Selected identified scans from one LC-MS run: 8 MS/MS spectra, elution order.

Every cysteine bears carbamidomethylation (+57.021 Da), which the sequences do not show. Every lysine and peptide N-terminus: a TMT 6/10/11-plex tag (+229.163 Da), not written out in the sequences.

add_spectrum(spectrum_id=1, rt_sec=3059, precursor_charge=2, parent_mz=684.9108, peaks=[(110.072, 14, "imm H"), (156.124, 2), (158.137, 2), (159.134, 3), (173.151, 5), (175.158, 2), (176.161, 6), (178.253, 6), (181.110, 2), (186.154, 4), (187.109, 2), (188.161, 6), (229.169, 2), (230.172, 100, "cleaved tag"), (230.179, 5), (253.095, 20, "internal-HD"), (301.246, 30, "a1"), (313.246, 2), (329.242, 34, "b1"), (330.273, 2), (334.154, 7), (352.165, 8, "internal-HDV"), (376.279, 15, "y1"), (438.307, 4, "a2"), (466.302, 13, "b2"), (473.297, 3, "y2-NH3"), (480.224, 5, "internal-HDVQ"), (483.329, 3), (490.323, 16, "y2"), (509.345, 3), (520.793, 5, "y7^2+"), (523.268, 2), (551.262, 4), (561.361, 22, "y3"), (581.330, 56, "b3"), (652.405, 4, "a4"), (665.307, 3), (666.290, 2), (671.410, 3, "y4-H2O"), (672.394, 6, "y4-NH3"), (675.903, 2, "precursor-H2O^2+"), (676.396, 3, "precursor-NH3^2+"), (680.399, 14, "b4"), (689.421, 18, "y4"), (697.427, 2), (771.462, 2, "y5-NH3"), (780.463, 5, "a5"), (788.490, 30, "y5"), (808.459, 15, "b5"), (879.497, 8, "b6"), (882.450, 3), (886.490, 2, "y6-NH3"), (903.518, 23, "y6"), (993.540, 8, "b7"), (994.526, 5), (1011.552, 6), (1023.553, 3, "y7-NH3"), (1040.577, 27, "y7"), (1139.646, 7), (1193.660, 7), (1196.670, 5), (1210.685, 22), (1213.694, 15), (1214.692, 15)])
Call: VHDVQANK
How sure: 99%
Matched intensity: 76% | Species: Desulfitobacterium hafniense

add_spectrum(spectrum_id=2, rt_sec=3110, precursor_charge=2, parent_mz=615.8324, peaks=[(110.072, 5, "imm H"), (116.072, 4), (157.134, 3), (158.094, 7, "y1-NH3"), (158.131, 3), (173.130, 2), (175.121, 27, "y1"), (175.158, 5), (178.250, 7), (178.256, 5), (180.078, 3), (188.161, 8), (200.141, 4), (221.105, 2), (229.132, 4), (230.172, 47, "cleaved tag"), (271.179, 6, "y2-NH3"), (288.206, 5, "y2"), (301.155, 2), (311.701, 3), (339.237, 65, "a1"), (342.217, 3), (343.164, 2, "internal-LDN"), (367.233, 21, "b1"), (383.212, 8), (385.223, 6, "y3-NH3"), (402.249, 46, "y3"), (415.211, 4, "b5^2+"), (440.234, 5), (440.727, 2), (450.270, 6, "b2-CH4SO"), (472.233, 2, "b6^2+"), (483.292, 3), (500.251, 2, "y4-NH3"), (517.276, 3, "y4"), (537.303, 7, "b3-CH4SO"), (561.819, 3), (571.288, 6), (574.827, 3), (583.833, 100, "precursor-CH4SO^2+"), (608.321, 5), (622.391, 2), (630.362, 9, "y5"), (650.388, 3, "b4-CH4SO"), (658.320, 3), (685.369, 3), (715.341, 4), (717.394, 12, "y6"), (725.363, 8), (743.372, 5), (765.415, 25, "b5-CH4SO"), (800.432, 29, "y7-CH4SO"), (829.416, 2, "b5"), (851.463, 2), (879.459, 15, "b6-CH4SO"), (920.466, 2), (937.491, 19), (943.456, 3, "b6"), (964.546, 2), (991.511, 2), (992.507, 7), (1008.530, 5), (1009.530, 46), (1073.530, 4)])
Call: HM[+15.9949]SLDNLR
How sure: 99%
Matched intensity: 69% | Species: Desulfitobacterium hafniense

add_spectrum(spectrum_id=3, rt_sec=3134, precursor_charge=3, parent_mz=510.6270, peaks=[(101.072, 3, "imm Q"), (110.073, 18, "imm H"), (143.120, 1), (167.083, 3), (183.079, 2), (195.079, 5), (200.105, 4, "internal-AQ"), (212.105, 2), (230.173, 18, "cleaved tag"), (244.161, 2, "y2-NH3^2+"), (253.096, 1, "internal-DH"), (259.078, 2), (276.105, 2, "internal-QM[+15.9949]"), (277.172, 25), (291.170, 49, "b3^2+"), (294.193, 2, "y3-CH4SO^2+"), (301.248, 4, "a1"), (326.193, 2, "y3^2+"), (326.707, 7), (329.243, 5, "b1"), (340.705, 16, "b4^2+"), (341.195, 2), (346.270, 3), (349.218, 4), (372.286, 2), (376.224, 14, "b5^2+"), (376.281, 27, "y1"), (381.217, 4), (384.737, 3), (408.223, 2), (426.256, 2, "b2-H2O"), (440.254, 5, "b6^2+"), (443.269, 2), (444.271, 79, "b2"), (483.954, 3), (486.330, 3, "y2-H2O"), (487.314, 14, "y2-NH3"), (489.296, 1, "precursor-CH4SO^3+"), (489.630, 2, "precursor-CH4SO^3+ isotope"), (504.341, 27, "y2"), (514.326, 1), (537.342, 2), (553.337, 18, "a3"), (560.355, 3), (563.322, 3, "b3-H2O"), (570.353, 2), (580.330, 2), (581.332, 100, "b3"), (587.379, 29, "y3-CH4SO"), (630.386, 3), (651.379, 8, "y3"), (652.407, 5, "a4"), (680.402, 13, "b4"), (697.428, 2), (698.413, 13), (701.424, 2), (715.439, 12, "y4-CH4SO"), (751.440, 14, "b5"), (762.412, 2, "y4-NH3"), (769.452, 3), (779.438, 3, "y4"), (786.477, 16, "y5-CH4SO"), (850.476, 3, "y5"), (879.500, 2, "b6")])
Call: VDHVAQM[+15.9949]QK
How sure: 99%
Matched intensity: 84% | Species: Desulfitobacterium hafniense

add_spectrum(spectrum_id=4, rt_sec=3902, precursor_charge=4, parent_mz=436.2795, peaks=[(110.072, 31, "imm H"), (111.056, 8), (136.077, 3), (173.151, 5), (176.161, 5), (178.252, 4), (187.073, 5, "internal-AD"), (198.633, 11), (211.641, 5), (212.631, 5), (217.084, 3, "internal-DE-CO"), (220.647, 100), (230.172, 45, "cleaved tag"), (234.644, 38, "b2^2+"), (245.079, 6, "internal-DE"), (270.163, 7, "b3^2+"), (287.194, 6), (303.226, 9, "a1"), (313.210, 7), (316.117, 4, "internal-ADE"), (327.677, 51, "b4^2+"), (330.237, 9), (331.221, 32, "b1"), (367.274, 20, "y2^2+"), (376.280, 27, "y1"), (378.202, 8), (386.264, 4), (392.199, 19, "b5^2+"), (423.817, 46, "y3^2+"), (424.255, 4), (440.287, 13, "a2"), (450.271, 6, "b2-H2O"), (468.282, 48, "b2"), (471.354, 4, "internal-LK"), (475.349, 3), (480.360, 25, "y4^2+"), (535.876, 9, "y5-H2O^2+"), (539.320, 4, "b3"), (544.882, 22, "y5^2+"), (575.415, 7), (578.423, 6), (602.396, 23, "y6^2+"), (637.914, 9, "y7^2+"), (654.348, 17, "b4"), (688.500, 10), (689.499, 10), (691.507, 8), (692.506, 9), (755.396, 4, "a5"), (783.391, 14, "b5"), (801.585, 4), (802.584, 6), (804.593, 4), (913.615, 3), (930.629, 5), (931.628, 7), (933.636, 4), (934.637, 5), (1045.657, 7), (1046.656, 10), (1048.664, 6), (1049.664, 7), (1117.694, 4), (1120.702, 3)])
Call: THADEILKK
How sure: 99%
Matched intensity: 63% | Species: Desulfitobacterium hafniense

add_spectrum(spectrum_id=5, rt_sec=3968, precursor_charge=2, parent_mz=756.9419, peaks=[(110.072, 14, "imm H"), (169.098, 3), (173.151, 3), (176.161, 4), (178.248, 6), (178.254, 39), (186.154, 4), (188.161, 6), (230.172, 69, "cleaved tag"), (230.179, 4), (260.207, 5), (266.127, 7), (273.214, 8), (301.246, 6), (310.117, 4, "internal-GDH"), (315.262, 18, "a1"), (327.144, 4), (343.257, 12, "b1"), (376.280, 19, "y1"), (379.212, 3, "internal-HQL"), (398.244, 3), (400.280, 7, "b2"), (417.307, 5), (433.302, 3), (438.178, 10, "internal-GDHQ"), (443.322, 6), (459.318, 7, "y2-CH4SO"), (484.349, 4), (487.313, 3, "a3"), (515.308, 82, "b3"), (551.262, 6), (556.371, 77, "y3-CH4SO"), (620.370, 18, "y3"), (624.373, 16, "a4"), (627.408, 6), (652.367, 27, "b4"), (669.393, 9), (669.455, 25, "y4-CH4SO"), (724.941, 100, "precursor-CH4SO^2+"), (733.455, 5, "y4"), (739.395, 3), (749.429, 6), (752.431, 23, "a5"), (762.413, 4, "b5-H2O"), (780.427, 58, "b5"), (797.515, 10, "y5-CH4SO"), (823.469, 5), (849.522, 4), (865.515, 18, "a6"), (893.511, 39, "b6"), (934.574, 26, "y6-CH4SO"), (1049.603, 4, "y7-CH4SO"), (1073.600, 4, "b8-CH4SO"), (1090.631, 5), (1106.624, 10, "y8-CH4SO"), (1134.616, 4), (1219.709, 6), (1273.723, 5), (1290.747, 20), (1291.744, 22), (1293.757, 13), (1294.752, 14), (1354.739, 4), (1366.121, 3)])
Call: IGDHQLPM[+15.9949]K
How sure: 99%
Matched intensity: 74% | Species: Desulfitobacterium hafniense

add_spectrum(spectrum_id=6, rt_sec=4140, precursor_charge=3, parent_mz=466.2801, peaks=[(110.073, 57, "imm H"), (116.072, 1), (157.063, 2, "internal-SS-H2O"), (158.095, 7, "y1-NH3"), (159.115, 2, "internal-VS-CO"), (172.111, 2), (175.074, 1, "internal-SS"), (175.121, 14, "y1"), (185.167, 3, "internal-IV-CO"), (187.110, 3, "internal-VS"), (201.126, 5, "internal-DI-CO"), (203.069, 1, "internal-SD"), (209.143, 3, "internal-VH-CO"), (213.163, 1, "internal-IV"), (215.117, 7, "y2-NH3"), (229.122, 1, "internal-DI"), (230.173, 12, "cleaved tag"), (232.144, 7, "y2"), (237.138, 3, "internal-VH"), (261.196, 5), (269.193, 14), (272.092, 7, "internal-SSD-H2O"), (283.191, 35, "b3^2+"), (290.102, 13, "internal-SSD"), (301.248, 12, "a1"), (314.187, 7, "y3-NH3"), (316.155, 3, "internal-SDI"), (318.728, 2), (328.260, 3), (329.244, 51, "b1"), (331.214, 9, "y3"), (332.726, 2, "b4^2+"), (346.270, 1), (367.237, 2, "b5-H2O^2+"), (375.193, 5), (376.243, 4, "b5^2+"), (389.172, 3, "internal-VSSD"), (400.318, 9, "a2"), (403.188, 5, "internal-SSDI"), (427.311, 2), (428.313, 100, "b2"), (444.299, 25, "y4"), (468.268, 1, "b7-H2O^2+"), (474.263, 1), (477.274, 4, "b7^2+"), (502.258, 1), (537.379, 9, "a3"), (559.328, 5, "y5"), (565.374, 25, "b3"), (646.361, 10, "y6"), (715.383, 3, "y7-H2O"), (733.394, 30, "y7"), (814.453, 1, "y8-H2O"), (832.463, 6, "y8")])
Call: VVHVSSDIVGR
How sure: 99%
Matched intensity: 93% | Species: Desulfitobacterium hafniense

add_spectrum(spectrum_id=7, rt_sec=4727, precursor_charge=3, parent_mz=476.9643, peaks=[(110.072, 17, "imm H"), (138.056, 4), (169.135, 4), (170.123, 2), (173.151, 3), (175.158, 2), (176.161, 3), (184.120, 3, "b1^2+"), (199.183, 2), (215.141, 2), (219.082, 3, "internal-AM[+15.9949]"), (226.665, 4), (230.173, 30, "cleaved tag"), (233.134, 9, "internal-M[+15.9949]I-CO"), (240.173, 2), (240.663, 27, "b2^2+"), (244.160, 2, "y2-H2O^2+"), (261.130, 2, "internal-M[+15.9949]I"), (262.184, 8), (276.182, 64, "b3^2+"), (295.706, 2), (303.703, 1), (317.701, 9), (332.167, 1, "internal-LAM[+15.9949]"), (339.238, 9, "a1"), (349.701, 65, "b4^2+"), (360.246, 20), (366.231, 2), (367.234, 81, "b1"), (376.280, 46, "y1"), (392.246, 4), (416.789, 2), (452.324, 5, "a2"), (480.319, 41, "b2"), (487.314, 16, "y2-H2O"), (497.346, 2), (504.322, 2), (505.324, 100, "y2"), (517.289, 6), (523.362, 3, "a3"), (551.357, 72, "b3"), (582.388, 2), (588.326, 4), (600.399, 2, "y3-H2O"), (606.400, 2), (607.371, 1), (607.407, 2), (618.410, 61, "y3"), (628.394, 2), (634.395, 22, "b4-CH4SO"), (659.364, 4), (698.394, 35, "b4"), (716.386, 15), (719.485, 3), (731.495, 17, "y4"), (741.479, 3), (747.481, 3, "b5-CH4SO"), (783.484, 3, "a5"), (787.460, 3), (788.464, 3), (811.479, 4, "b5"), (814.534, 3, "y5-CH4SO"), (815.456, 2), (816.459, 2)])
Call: HLAM[+15.9949]ILEK
How sure: 99%
Matched intensity: 85% | Species: Desulfitobacterium hafniense

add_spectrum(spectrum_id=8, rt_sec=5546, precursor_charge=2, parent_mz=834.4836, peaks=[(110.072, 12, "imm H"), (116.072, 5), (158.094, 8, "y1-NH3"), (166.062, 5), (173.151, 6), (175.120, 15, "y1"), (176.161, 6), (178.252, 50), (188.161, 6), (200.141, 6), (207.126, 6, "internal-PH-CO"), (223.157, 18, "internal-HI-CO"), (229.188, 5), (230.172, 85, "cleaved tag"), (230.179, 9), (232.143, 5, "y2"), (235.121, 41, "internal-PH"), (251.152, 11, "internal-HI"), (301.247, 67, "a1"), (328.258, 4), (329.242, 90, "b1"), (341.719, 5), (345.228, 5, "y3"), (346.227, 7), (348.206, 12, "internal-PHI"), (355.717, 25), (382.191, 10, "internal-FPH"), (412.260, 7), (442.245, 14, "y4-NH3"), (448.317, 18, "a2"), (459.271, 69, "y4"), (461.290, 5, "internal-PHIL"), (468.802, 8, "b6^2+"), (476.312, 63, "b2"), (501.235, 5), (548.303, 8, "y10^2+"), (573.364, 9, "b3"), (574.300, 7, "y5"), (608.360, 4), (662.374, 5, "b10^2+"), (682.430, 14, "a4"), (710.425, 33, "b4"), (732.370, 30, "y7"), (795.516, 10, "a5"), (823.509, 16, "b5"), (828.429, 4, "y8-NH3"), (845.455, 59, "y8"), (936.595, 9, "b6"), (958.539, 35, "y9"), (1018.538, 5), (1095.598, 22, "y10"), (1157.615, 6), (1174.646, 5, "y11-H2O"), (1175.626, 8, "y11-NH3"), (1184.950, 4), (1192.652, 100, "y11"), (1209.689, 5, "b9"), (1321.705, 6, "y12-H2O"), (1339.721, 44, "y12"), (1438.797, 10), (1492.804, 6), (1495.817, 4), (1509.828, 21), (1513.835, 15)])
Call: VFPHILGTDNLGR
How sure: 99%
Matched intensity: 81% | Species: Desulfitobacterium hafniense

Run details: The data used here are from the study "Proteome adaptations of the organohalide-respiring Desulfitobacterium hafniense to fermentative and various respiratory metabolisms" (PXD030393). The sample derives from Desulfitobacterium hafniense DCB-2. Conditions of this sample: strain: DCB-2; material: cells; extract: OFF-Gel peptide fraction; fraction: 09. Enzymatic digestion was performed using trypsin. Instrument = Orbitrap Fusion Lumos; fragmentation = HCD.